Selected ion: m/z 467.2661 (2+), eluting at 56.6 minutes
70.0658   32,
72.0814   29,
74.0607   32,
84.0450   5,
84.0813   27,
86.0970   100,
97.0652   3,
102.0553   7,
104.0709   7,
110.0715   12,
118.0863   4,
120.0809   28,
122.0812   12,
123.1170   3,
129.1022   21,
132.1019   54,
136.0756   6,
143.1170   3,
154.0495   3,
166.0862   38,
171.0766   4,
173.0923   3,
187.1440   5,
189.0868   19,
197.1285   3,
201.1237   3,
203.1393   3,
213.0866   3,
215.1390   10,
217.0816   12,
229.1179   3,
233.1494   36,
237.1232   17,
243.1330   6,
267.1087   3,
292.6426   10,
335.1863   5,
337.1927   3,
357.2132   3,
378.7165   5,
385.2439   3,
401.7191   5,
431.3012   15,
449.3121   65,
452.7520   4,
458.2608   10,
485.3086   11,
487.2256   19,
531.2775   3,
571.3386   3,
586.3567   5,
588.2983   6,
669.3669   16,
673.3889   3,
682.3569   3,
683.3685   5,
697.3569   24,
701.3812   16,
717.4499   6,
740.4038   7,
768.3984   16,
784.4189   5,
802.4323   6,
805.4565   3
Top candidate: SEKSVGLTL (99%)
Molecular formula: C40H72N10O15
Bond coverage: 5 of 8
Precursor neutral mass: 932.518 Da
Fragment annotation:
70.0658   32 "n/a",
72.0814   29 "imm(V)",
74.0607   32 "imm(T)",
84.0450   5 "imm(E-H2O)",
84.0813   27 "imm(K-NH3)",
86.0970   100 "imm(L/I)",
97.0652   3 "n/a",
102.0553   7 "imm(E)",
104.0709   7 "n/a",
110.0715   12 "n/a",
118.0863   4 "n/a",
120.0809   28 "n/a",
122.0812   12 "n/a",
123.1170   3 "n/a",
129.1022   21 "n/a",
132.1019   54 "y1",
136.0756   6 "n/a",
143.1170   3 "n/a",
154.0495   3 "n/a",
166.0862   38 "n/a",
171.0766   4 "n/a",
173.0923   3 "n/a",
187.1440   5 "n/a",
189.0868   19 "a2",
197.1285   3 "n/a",
201.1237   3 "n/a",
203.1393   3 "n/a",
213.0866   3 "n/a",
215.1390   10 "y2-H2O",
217.0816   12 "b2",
229.1179   3 "n/a",
233.1494   36 "y2",
237.1232   17 "n/a",
243.1330   6 "n/a",
267.1087   3 "n/a",
292.6426   10 "n/a",
335.1863   5 "n/a",
337.1927   3 "n/a",
357.2132   3 "internal-SVGL",
378.7165   5 "n/a",
385.2439   3 "y4-H2O",
401.7191   5 "b8(2+)",
431.3012   15 "n/a",
449.3121   65 "n/a",
452.7520   4 "n/a",
458.2608   10 "precursor-H2O(2+)",
485.3086   11 "n/a",
487.2256   19 "n/a",
531.2775   3 "b5",
571.3386   3 "y6-H2O",
586.3567   5 "n/a",
588.2983   6 "b6",
669.3669   16 "n/a",
673.3889   3 "a7",
682.3569   3 "n/a",
683.3685   5 "b7-H2O",
697.3569   24 "n/a",
701.3812   16 "b7",
717.4499   6 "y7",
740.4038   7 "n/a",
768.3984   16 "n/a",
784.4189   5 "b8-H2O",
802.4323   6 "b8",
805.4565   3 "n/a"

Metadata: Species sampled: Homo sapiens. Experimental condition: strain: HMy2.C1R transfected with HLA-B*40:02; material: B lymphoblastoid cells; extract: HLA class I-bound peptides (W6/32 immunoaffinity, acid elution). Sample preparation did not include digestion with a protease. The peptide ions were fragmented by HCD; the mass spectrometer was Q Exactive.